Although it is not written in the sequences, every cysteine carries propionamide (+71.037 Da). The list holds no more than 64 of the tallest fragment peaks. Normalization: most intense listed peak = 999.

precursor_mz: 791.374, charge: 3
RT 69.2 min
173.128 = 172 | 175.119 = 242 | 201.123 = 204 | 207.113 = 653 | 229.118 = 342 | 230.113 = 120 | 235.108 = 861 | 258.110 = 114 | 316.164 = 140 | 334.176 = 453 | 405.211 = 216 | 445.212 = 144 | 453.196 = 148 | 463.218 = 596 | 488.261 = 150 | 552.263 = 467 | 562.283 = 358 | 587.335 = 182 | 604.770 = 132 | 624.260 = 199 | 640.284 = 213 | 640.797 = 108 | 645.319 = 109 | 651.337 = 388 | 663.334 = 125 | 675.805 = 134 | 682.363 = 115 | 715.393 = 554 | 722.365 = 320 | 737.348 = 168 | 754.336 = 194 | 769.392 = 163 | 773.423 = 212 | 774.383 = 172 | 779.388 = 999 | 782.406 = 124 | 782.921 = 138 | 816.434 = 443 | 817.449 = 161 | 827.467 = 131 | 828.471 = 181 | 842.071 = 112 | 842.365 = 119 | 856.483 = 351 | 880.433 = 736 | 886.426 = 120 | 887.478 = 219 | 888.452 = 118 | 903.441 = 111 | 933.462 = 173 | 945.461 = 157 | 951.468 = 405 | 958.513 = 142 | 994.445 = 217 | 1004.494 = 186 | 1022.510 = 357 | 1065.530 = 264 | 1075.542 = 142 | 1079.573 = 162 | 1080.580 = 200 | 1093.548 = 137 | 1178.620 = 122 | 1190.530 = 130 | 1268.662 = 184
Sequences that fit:
  SFVEVTEEGTEAAAATGAVVMM(ox)R - 0.50
  SFVEVTEEGTEAAAATGAVVM(ox)MR - 0.45
Organism: Bos taurus; Measured neutral mass: 2371.100 Da
Ion assignments (first sequence): {"int. VT-CO": 173.128, "y1": 175.119, "int. VT": 201.123, "a2": 207.113, "int. VE": 229.118, "int. ATG": 230.113, "b2": 235.108, "b3-H2O": 316.164, "b3": 334.176, "b4-H2O": 445.212, "y3": 453.196, "b4": 463.218, "y4-CH4SO": 488.261, "y4": 552.263, "b5": 562.283, "y5-CH4SO": 587.335, "b6-H2O": 645.319, "b6": 663.334, "y7-CH4SO": 715.393, "y6": 722.365, "y7": 779.388, "y8-CH4SO": 816.434, "y8": 880.433, "y9-CH4SO": 887.478, "y9-H2O": 933.462, "y9": 951.468, "y10-CH4SO": 958.513, "y10-H2O": 1004.494, "y10": 1022.510, "y11-H2O": 1075.542, "y11": 1093.548, "b11-H2O": 1190.530}

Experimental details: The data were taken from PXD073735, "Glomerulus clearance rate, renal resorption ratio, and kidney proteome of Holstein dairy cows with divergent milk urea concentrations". The sample was sourced from Bos taurus. Sample details: strain: German Holstein; material: kidney cortex and medulla; medium: total mixed ration, 15% crude protein. The protease here was trypsin. These spectra were measured on Q Exactive HF.